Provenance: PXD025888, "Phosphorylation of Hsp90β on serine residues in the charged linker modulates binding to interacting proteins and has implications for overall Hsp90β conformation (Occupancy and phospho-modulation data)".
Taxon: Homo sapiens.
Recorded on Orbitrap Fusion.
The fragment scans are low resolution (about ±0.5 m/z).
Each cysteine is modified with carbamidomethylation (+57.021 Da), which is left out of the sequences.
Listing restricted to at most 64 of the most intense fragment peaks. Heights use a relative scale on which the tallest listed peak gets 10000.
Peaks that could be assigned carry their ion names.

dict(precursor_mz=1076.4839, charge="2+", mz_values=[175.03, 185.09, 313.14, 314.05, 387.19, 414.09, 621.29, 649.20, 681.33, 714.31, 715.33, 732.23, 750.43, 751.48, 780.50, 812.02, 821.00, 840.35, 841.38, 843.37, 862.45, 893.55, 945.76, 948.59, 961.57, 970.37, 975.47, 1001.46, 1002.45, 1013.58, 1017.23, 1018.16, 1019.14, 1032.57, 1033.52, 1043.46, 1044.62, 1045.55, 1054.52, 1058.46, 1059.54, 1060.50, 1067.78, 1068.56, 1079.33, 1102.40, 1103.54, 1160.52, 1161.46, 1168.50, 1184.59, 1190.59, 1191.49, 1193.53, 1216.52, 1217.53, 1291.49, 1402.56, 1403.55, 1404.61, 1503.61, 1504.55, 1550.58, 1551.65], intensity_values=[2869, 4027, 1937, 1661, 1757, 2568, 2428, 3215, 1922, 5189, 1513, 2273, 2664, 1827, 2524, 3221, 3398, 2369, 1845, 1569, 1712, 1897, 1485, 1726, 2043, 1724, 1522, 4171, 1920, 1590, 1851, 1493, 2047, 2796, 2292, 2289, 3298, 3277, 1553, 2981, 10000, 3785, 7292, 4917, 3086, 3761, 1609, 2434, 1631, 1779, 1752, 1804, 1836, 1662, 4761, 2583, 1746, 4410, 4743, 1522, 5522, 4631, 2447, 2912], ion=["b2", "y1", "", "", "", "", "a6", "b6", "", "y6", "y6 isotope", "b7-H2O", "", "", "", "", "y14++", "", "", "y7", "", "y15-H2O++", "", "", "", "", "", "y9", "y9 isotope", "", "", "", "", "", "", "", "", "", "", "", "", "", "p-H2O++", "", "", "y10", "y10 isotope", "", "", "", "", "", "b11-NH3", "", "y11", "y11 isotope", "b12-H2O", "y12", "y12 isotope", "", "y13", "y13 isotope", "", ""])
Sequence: SSSSYHTWNTGTEGPFVER[Label:13C(6)15N(4)]
Match confidence: 99%
Runners-up: none close
Modifications: a heavy SILAC label on R19
Formula: C87[13C]6H132N22[15N]4O33
Monoisotopic mass: 2150.9533 Da
Precursor mass error: -0.0 ppm
Residues the ladder does not order: S3-Y5, G11-T12, G14-E18